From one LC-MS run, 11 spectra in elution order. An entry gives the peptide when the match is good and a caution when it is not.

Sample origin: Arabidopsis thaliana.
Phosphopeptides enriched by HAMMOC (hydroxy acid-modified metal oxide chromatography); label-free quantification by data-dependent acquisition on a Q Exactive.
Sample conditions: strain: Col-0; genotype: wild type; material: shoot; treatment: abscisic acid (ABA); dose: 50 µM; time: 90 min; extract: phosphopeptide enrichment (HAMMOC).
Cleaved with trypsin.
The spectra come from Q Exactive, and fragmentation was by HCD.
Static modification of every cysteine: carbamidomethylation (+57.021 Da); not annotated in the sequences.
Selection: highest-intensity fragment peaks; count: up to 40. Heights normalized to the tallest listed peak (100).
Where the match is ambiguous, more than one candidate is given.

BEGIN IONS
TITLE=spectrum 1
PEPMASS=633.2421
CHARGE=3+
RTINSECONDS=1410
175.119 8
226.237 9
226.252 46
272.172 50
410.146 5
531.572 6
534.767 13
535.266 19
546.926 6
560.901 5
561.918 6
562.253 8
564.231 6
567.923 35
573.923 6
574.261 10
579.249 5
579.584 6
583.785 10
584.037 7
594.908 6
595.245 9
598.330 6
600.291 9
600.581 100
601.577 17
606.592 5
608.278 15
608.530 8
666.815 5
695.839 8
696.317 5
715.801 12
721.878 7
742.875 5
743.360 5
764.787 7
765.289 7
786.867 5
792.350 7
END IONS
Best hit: M(+15.99)S(+79.97)PNHS(+79.97)PFKKES(+79.97)PR
Confidence: 70%
Identified fragments:
y(1) 175.12
y(2) 272.17
y(5) 696.32
y(8)(2+) 534.77
y(12)(2+) 792.35
y(5)-H3PO4 598.33
y(12)-H3PO4(2+) 743.36
b(12)-H3PO4(2+) 764.79
parent-H3PO4(3+) 600.58
b(12)-H3PO4(2+)+i 765.29

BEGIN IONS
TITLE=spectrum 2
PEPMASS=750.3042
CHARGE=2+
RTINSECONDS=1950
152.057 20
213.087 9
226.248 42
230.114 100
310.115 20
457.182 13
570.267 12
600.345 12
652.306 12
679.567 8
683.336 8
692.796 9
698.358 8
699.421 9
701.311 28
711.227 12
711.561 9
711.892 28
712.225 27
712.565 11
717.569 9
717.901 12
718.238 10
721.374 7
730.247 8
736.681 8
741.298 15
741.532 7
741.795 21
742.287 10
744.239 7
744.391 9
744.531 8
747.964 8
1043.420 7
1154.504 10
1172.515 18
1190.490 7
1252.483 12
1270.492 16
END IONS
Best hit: DGHFLKTS(+79.97)CGSPN
Confidence: 40%
Runners-up: DGHFLKTSCGS(+79.97)PN (40%); DGHFLKT(+79.97)SCGSPN (20%)
Identified fragments (first sequence):
y(2) 230.11
y(9) 1043.42
y(10) 1190.49
y(12)(2+) 692.80
b(3) 310.12
b(4) 457.18
b(5) 570.27
b(6) 698.36
b(11) 1270.49
y(2)-NH3 213.09
b(11)-H3PO4 1172.52
b(11)-H2O 1252.48
parent-H3PO4(2+) 701.31
parent-H2O(2+) 741.30
parent-NH3(2+) 741.80

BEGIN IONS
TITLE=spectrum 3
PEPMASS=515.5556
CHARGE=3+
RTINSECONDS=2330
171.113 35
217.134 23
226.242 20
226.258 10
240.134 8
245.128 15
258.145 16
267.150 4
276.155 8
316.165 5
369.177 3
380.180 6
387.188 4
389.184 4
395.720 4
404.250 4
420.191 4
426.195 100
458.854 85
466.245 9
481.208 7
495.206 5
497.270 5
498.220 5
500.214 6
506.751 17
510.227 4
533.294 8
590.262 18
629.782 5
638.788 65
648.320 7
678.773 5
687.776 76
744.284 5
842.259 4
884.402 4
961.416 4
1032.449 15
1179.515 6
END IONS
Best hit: AVPFAS(+79.97)DEDEKEK
Confidence: 99%
Formula: C63H98N15O28P
Identified fragments:
y(2) 276.16
y(3) 404.25
y(4) 533.29
y(4)(2+) 267.15
y(5) 648.32
y(6)(2+) 389.18
y(11)(2+) 687.78
y(11)(3+) 458.85
b(2) 171.11
y(2)-H2O 258.15
y(6)-H2O(2+) 380.18
y(8)-H3PO4 961.42
y(8)-H3PO4(2+) 481.21
y(9)-H3PO4 1032.45
y(10)-H3PO4 1179.52
y(10)-H3PO4(2+) 590.26
y(11)-H3PO4(2+) 638.79
y(11)-H2O(2+) 678.77
int. PF-CO 217.13
int. PF 245.13
int. PFA 316.17
int. EKE-H2O 369.18
int. EKE 387.19

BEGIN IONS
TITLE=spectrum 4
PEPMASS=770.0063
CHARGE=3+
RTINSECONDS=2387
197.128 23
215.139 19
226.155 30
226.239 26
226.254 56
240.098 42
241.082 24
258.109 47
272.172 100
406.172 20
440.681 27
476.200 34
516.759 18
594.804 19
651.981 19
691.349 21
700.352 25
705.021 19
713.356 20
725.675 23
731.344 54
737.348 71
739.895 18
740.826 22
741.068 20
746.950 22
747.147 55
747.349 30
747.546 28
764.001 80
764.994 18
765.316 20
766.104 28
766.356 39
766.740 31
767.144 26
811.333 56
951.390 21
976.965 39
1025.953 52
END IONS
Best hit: EQPKPHLSN(+0.98)GVAAS(+79.97)PTS(+79.97)SSPR
Confidence: 90%
Formula: C90H148N28O39P2
Identified fragments:
y(2) 272.17
y(7) 811.33
y(7)(2+) 406.17
y(19)(2+) 1025.95
b(2) 258.11
b(9)(2+) 516.76
b(11)(2+) 594.80
y(7)-H3PO4 713.36
y(8)-H3PO4(2+) 440.68
y(9)-H3PO4 951.39
y(9)-H3PO4(2+) 476.20
y(19)-H3PO4(2+) 976.97
b(2)-H2O 240.10
b(2)-NH3 241.08
b(14)-NH3(2+) 740.83
parent-H3PO4(3+) 737.35
parent-H2O(3+) 764.00
int. PK 226.16

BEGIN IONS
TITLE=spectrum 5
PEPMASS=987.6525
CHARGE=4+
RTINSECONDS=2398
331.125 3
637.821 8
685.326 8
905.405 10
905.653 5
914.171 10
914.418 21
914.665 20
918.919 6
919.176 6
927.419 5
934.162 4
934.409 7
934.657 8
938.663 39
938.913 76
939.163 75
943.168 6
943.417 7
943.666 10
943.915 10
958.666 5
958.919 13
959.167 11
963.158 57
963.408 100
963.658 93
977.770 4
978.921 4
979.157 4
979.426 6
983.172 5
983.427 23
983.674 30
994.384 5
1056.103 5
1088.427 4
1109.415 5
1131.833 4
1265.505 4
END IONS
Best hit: STRPQDAGPHARPPS(+79.97)S(+79.97)SGRS(+79.97)VEGQGVDCTEEANDR
Confidence: 15%
Runners-up: STRPQDAGPHARPPS(+79.97)SS(+79.97)GRS(+79.97)VEGQGVDCTEEANDR (15%); STRPQDAGPHARPPSS(+79.97)S(+79.97)GRS(+79.97)VEGQGVDCTEEANDR (10%); STRPQDAGPHARPPS(+79.97)S(+79.97)S(+79.97)GRSVEGQGVDCTEEANDR (10%)
Identified fragments (first sequence):
y(8) 994.38
y(9) 1109.42
y(11) 1265.51
y(29)(3+) 1088.43
b(6) 685.33
b(12)(2+) 637.82
parent-H3PO4(4+) 963.16
parent-H3PO4(4+)+i 963.41
parent-H3PO4(4+)+2i 963.66

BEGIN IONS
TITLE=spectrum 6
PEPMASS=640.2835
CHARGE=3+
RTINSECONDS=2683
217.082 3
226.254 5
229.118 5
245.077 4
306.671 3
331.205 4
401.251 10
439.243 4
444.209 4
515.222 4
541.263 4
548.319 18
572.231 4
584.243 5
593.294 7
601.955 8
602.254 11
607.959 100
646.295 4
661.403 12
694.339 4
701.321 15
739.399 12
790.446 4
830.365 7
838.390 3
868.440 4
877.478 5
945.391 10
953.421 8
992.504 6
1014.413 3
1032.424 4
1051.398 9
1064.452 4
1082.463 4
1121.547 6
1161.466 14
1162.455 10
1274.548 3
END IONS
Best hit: AKDEPVVEN(+0.98)GSTFS(+79.97)ETK
Confidence: 90%
Formula: C78H124N19O35P
Identified fragments:
y(9) 1051.40
b(4) 444.21
b(5) 541.26
b(7) 739.40
b(8) 868.44
y(5)-H3PO4 593.29
y(6)-H3PO4 694.34
y(8)-H3PO4 838.39
y(9)-H3PO4 953.42
y(10)-H3PO4 1082.46

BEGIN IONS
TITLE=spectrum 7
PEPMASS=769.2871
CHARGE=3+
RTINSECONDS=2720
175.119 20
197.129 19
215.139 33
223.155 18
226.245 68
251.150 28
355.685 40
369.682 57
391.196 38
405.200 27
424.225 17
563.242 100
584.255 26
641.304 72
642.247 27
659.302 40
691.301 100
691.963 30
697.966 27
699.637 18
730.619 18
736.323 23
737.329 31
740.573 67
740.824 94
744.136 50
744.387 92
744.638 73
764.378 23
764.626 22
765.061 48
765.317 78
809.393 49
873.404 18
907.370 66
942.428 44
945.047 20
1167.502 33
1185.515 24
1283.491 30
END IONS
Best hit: HITYGS(+79.97)PASSS(+79.97)SS(+79.97)IQGDSER
Confidence: 25%
Runners-up: HITYGS(+79.97)PASS(+79.97)SSS(+79.97)IQGDSER (25%); HITYGS(+79.97)PASSSS(+79.97)S(+79.97)IQGDSER (20%)
Identified fragments (first sequence):
y(1) 175.12
y(3) 391.20
y(5) 563.24
y(6) 691.30
b(2) 251.15
b(8) 907.37
y(8)-H3PO4 873.40
b(6)-H3PO4 641.30
b(7)-H3PO4(2+) 369.68
b(8)-H3PO4 809.39
b(8)-H3PO4(2+) 405.20
a(2) 223.16

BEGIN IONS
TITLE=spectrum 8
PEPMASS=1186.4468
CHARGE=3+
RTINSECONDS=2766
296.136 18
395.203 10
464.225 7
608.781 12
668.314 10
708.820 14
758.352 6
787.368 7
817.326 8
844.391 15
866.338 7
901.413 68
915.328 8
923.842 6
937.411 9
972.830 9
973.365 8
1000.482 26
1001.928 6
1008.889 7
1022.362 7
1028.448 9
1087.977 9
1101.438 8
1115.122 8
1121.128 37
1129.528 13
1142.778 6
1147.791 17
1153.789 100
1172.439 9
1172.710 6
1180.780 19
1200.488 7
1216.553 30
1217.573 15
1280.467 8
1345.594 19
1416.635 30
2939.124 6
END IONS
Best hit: ASHVS(+79.97)TAT(+79.97)DEGS(+79.97)TAENEDVAESEVGGGSSSNHAK
Confidence: 40%
Runners-up: ASHVS(+79.97)T(+79.97)ATDEGS(+79.97)TAENEDVAESEVGGGSSSNHAK (40%); ASHVST(+79.97)AT(+79.97)DEGS(+79.97)TAENEDVAESEVGGGSSSNHAK (10%)
Identified fragments (first sequence):
y(8) 787.37
y(9) 844.39
y(10) 901.41
y(11) 1000.48
y(12) 1129.53
y(13) 1216.55
y(13)(2+) 608.78
y(14) 1345.59
y(15) 1416.64
y(15)(2+) 708.82
y(16)(2+) 758.35
y(19)(2+) 937.41
y(20)(2+) 1001.93
y(22)(2+) 1087.98
b(3) 296.14
b(4) 395.20
y(21)-H2O(2+) 1028.45
b(5)-H3PO4 464.23
b(8)-H3PO4 817.33
b(18)-H3PO4(2+) 972.83
b(19)-H3PO4(2+) 1022.36
parent-H3PO4(3+) 1153.79
parent-NH3(3+) 1180.78

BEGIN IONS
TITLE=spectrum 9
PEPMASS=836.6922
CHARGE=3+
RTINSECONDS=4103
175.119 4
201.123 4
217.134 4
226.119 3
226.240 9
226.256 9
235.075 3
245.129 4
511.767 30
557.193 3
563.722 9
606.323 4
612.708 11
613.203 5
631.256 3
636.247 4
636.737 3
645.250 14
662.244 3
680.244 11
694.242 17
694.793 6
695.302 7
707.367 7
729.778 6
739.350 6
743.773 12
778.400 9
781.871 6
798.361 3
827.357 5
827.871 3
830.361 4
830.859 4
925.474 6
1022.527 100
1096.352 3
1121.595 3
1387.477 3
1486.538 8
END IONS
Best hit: SM(+15.99)GGGS(+79.97)SHGGGQQYVPFATSSGSLR
Confidence: 40%
Runners-up: SM(+15.99)GGGSS(+79.97)HGGGQQYVPFATSSGSLR (40%)
Identified fragments (first sequence):
y(1) 175.12
y(6) 606.32
y(7) 707.37
y(8) 778.40
y(9) 925.47
y(10) 1022.53
y(10)(2+) 511.77
y(11) 1121.60
b(2) 235.08
b(12) 1096.35
b(13)(2+) 612.71
b(14) 1387.48
b(14)(2+) 694.24
b(15) 1486.54
b(15)(2+) 743.77
b(13)-H3PO4(2+) 563.72
b(14)-H3PO4(2+) 645.25
b(15)-H3PO4(2+) 694.79
int. SL 201.12
int. PF-CO 217.13
int. PF 245.13

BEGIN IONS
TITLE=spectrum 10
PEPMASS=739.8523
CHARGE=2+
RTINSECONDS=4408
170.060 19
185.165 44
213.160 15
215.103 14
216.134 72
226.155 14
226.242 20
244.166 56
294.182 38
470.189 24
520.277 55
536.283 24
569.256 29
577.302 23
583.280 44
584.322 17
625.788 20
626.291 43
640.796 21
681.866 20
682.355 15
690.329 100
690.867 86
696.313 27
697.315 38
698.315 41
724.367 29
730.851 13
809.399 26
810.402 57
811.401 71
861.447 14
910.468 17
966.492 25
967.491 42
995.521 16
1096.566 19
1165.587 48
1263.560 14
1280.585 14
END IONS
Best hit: SKS(+79.97)TGTIGFPEFK
Confidence: 95%
Formula: C64H100N15O23P
Identified fragments:
y(2) 294.18
y(4) 520.28
y(6) 724.37
y(9) 995.52
y(10) 1096.57
y(11) 1263.56
b(2) 216.13
y(11)-H3PO4 1165.59
b(9)-H3PO4 861.45
parent-H3PO4(2+) 690.87
parent-H2O(2+) 730.85

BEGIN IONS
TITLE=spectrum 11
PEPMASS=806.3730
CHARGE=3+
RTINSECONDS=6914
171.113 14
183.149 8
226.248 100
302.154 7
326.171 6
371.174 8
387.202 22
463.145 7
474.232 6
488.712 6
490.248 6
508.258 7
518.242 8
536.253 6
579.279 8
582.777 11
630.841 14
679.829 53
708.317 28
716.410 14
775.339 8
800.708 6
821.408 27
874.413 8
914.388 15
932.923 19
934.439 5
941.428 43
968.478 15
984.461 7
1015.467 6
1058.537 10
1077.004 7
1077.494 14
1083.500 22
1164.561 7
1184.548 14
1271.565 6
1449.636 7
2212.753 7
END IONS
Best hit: GLMSFPLDGNNSTDFIEDW(+31.99)VK
Confidence: 85%
Formula: C107H157N25O37S
Identified fragments:
y(4) 579.28
y(5) 708.32
y(6) 821.41
y(7) 968.48
y(8) 1083.50
y(9) 1184.55
y(10) 1271.57
y(16)(2+) 941.43
b(2) 171.11
b(3) 302.15
b(5) 536.25
b(14) 1449.64
y(16)-NH3(2+) 932.92
b(4)-H2O 371.17
b(5)-H2O 518.24
b(10)-NH3 1015.47
a(5) 508.26
parent-NH3(3+) 800.71
int. PLD 326.17
int. EDW(+31.99) 463.15